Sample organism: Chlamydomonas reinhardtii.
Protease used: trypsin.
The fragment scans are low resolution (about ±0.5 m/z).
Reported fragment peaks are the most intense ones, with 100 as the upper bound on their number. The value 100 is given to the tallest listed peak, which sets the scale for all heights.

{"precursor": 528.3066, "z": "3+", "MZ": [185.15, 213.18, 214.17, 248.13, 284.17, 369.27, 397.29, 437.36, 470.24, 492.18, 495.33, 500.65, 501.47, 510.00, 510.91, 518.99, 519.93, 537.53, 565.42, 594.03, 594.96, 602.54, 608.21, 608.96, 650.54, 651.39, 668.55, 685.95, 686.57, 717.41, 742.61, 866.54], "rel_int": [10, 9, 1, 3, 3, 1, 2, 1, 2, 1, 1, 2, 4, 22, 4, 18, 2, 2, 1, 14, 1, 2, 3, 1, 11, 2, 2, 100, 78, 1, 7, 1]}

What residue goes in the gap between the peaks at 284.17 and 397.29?
Delta = 113.12; match: leucine or isoleucine (L/I) (residue mass 113.08).

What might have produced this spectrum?
VIAIIAEGVPEKDTK
Conf.: very strong

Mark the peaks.
y2 at 248.13, y11²⁺ at 594.03, y12²⁺ at 650.54, y13²⁺ at 685.95, y14²⁺ at 742.61, b2 at 213.18, b3 at 284.17, b4 at 397.29, b9 at 866.54, b13²⁺ at 668.55, a2 at 185.15

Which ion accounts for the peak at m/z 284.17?
What appears at m/z 284.17 is b3, namely the first 3 residues (VIA), charge 1+.

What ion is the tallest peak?
That peak, m/z 685.95, is y13²⁺: the last 13 residues (AIIAEGVPEKDTK), charge 2+.